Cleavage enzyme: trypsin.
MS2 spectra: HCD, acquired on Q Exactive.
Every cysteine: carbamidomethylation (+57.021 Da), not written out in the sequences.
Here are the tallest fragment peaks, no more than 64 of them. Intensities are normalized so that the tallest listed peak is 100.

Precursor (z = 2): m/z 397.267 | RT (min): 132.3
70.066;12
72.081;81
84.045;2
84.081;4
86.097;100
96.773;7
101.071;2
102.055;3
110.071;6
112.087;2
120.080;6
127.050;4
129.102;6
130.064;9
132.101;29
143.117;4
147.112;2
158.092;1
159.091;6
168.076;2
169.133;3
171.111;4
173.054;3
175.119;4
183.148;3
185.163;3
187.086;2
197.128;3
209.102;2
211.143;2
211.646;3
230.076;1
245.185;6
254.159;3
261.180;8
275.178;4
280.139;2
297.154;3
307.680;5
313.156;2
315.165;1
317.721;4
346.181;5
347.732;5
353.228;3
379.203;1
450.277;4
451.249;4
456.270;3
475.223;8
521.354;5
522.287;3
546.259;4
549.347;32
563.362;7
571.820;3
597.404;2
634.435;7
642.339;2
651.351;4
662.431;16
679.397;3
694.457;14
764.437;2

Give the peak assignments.
70.07 imm P, 72.08 imm V, 86.10 imm L/I, 112.09 imm R-NH3, 132.10 y1, 169.13 a2, 197.13 b2, 245.19 y2, 254.16 int(PR), 275.18 b5 2+, 347.73 y6 2+, 353.23 b3, 450.28 b4, 521.35 a5, 549.35 b5, 563.36 int(PRPVL), 597.40 y5, 634.44 a6, 662.43 b6, 694.46 y6

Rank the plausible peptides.
VPRPVLL
Posterior probability: 95%